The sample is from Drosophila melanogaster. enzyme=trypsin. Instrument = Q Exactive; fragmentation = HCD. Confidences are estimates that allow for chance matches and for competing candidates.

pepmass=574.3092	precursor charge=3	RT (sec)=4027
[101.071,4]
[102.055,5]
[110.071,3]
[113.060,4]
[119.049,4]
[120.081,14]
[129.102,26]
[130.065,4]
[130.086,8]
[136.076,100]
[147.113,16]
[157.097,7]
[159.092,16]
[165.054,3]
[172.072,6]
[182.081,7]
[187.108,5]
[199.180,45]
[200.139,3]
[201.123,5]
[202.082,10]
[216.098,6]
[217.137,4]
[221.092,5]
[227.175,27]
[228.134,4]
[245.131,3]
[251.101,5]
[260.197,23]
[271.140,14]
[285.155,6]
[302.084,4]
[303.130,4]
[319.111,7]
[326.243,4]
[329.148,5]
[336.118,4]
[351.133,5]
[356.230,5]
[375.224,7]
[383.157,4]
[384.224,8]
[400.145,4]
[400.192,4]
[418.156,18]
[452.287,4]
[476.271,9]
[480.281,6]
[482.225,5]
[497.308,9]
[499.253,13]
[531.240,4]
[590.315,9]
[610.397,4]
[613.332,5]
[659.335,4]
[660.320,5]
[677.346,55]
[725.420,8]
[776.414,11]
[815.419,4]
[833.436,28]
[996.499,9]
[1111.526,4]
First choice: LIVGNLDYGVSNTDIK 99%
Theoretical neutral mass: 1719.9043 Da
Precursor error: +0.8 ppm
Bond coverage: 13 of 15
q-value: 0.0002
Protein's organism: Drosophila melanogaster
Peak labels: 147.113 y1, 260.197 y2, 375.224 y3, 476.271 y4, 590.315 y5, 677.346 y6, 776.414 y7, 833.436 y8, 996.499 y9, 1111.526 y10, 227.175 b2, 326.243 b3, 497.308 b5, 610.397 b6, 725.420 b7, 129.102 y1-H2O, 130.086 y1-NH3, 659.335 y6-H2O, 660.320 y6-NH3, 815.419 y8-H2O, 480.281 b5-NH3, 199.180 a2, 157.097 internal VG, 172.072 internal GN, 187.108 internal VS, 200.139 internal NL-CO, 202.082 internal SN, 216.098 internal NT, 221.092 internal YG, 228.134 internal NL, 271.140 internal VGN, 285.155 internal GNL, 303.130 internal SNT, 336.118 internal DYG, 384.224 internal IVGN, 418.156 internal SNTD, 136.076 Y immonium